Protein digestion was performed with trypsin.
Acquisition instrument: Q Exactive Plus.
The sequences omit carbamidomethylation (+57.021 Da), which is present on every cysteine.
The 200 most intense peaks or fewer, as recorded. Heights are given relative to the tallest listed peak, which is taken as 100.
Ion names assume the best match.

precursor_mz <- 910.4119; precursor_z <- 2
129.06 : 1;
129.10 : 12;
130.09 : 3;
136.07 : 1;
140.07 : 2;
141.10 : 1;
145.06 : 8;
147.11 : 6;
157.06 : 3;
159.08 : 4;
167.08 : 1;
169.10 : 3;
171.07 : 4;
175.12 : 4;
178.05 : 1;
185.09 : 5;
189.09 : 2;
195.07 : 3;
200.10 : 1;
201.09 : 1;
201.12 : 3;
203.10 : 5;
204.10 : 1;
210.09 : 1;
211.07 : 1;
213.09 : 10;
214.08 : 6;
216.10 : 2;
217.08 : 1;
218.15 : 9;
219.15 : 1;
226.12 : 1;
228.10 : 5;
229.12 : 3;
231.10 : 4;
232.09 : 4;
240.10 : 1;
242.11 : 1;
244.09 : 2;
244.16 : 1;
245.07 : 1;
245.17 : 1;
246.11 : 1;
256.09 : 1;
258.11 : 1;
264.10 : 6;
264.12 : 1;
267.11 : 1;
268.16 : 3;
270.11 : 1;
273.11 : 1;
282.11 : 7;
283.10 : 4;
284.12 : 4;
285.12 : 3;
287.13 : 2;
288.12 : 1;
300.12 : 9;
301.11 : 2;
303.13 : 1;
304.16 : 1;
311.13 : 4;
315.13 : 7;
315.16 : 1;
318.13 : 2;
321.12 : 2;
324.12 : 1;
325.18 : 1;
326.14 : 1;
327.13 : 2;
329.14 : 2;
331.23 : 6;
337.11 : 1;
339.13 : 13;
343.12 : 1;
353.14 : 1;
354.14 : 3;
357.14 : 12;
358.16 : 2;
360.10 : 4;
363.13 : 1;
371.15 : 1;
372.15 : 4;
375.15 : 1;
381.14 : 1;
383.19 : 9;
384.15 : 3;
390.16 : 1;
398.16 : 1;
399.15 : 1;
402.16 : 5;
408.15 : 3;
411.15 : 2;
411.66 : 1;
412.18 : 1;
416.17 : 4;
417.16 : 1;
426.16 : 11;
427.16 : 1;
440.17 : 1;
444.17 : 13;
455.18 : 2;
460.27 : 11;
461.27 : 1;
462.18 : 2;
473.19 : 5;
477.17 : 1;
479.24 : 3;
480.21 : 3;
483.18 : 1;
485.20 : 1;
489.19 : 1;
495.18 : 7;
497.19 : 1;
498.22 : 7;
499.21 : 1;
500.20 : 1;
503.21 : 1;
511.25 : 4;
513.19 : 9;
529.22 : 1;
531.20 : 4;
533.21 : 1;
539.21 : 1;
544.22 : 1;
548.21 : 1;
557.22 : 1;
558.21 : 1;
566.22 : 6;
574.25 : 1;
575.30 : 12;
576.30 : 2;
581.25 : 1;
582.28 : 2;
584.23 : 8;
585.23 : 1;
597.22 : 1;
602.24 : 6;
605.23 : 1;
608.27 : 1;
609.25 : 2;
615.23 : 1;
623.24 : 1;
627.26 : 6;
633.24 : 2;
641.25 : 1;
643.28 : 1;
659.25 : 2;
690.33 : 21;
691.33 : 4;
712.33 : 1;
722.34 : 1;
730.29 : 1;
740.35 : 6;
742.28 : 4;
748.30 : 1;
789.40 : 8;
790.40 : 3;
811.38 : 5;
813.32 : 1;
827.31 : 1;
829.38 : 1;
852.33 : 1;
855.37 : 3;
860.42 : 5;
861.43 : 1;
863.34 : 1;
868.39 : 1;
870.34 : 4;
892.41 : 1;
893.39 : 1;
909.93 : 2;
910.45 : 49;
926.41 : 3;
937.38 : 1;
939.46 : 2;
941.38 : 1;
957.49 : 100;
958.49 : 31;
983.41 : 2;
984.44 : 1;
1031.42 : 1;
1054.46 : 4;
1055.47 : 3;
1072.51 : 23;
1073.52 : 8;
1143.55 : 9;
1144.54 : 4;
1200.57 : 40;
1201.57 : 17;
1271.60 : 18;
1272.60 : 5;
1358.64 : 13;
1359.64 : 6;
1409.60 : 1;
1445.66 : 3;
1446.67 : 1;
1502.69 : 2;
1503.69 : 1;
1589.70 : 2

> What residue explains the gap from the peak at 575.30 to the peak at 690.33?
It works out to 115.03, which fits aspartate (D) (residue mass 115.03).

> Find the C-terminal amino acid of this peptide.
Lysine, symbol K.

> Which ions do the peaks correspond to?
y1 +K 147.11, y2 +A 218.15, y3 +L 331.23, y4 +E 460.27, y5 +D 575.30, y6 +D 690.33, y7 +V 789.40, y8 +A 860.42, y9 +P 957.49, y9++ 479.24, y10 +D 1072.51, y11 +A 1143.55, y12 +G 1200.57, y13 +A 1271.60, y14 +S 1358.64, y15 +S 1445.66, y16 +G 1502.69, b2 +ET 231.10, b3 +S 318.13, b4 +G 375.15, b5 +S 462.18, b9 748.30, b10 +D 863.34, b12 +PA 1031.42, y1-H2O 129.10, y1-NH3 130.09, y2-NH3 201.12, b2-H2O 213.09, b3-H2O 300.12, b4-H2O 357.14, b5-H2O 444.17, b6-H2O 531.20, b7-H2O 602.24, b8-H2O 659.25, a2 203.10, internal-AG 129.06, internal-PA-CO 141.10, internal-SG 145.06, internal-SA 159.08, internal-PA 169.10, internal-TS-H2O 171.07, internal-TS 189.09, internal-AGA 200.10, internal-SGS-H2O 214.08, internal-SAG 216.10, internal-DE-CO 217.08, internal-TSG-H2O 228.10, internal-SGS 232.09, internal-GAD 244.09, internal-DE 245.07, internal-TSG 246.11, internal-PAV 268.16, internal-ADP 284.12, internal-SAGA 287.13, internal-GSSA 303.13, internal-AGAD 315.13, internal-DEL 358.16, internal-DDE 360.10, internal-DPAV 383.19, internal-DDEL 473.19, internal-PAVDD 498.22, internal-PAVDDE 627.26, y4 isotope 461.27, y5 isotope 576.30, y6 isotope 691.33, y7 isotope 790.40, y8 isotope 861.43, y9 isotope 958.49, y10 isotope 1073.52, y11 isotope 1144.54, y12 isotope 1201.57, y13 isotope 1272.60, y14 isotope 1359.64, y15 isotope 1446.67, y16 isotope 1503.69

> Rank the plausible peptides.
1) ETSGSSAGADPAVDDELAK (confidence 99%)

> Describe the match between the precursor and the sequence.
Theory gives m/z 910.4132; the error is then -1.5 ppm.

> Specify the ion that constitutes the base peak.
The peak at m/z 957.49 comes from y9, that is, the last 9 residues (PAVDDELAK), charge 1+.